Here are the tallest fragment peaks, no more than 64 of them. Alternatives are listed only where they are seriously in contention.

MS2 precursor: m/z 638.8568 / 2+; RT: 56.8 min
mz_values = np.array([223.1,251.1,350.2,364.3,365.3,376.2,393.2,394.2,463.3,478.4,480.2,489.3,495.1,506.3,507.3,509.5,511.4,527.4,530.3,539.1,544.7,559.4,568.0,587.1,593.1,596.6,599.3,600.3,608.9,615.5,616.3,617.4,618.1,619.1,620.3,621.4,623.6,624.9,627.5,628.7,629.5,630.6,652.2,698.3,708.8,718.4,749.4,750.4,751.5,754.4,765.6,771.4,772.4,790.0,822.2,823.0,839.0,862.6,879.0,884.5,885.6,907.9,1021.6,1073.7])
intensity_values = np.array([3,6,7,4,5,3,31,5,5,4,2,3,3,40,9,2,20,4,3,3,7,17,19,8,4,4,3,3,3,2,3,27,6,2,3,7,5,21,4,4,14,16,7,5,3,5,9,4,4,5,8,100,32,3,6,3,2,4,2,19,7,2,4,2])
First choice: [+43.0058]-VLHIPDLNQGK (0.85) / another sequence or form (0.15)
Molecular formula: C56H93N17O17
Intensity explained: 55%
Bonds covered: 5 of 10
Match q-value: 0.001
From protein: DUF302 domain-containing protein (BAE27_10550, A0A1E7YSG5)
Location: 55-65
Protein's organism: Acidithiobacillus caldus
Order not fixed by the main ion series: P5-D6, L7-K11
Ion assignments: {"365.3": "a3", "393.2": "b3", "394.2": "b3 13C", "478.4": "a4", "506.3": "b4", "507.3": "b4 13C", "511.4": "y9^2+", "559.4": "y5", "568.0": "y10^2+", "718.4": "b6", "754.4": "y7-NH3", "771.4": "y7", "772.4": "y7 13C", "884.5": "y8", "885.6": "y8 13C", "1021.6": "y9"}

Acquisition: The sample was prepared from Acidithiobacillus caldus. The sample: strain: DSM 8584; genome: GCF_000175575.2; setting: axenic continuous culture, 38 °C; medium: Mackintosh basal salt medium with 5 mM potassium tetrathionate, pH 2.0. The digesting enzyme was trypsin. Note that the data were acquired on LTQ Orbitrap Elite with CID fragmentation. Low-resolution MS/MS; allow 0.5 m/z on fragment masses.